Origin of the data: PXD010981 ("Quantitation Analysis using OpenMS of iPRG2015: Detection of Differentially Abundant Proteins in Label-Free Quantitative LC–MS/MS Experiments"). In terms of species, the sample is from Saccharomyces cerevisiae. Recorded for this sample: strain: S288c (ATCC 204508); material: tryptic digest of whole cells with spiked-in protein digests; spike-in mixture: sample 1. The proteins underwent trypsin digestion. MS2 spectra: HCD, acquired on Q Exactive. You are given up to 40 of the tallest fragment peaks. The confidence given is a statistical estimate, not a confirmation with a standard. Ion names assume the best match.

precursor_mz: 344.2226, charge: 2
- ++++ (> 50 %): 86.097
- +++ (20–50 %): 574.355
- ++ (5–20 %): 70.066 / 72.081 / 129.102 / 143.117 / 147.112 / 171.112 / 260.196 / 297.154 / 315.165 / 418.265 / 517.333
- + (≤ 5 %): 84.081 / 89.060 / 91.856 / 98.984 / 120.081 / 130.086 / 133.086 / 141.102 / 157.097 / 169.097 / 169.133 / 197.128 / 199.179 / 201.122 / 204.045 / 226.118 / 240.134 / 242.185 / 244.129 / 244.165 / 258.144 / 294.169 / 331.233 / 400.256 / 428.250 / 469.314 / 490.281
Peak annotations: y1 +K at 147.112, y2 +I at 260.196, y3 +A at 331.233, y4 +S at 418.265, y5 +V at 517.333, y6 +G at 574.355, b2 +LG at 171.112, b5 +VSA at 428.250, y1-H2O at 129.102, y1-NH3 at 130.086, y4-H2O at 400.256, y4-NH3^2 at 201.122, a2 at 143.117, a3 at 242.185, GV internal at 157.097, GVS-H2O internal at 226.118, VSA-H2O internal at 240.134, GVS internal at 244.129, VSA internal at 258.144, GVSA internal at 315.165, imm V at 72.081, imm K-NH3 at 84.081, imm L/I at 86.097
First choice: LGVSAIK
P(correct): 0.99
Modifications: none
Formula: C31H58N8O9
Theoretical neutral mass: 686.4327 Da
Intensity explained: 80%